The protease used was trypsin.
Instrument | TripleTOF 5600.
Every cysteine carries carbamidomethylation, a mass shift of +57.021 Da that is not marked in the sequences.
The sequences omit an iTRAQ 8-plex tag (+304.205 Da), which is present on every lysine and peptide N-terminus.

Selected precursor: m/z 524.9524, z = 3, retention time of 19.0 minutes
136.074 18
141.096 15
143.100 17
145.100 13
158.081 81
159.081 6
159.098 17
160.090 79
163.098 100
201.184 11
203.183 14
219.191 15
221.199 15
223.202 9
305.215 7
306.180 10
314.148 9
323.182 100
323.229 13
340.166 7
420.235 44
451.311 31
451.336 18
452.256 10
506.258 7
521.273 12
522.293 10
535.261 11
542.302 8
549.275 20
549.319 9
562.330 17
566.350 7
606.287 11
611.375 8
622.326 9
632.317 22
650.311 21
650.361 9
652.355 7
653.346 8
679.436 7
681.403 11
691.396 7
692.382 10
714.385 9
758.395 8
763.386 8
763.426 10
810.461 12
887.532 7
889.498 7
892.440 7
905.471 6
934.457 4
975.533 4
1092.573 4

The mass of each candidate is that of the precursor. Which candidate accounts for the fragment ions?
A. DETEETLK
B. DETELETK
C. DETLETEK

C, i.e. DETLETEK. b and y ions matched: 3 for A, 5 for B and 7 for C.

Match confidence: 98%
What each peak is: b1 = 420.235, y1 = 451.311, a2 = 521.273, b2 = 549.275, a3 = 622.326, b3-H2O = 632.317, b3 = 650.311, y3 = 681.403, b4 = 763.426, y4 = 810.461, b5 = 892.440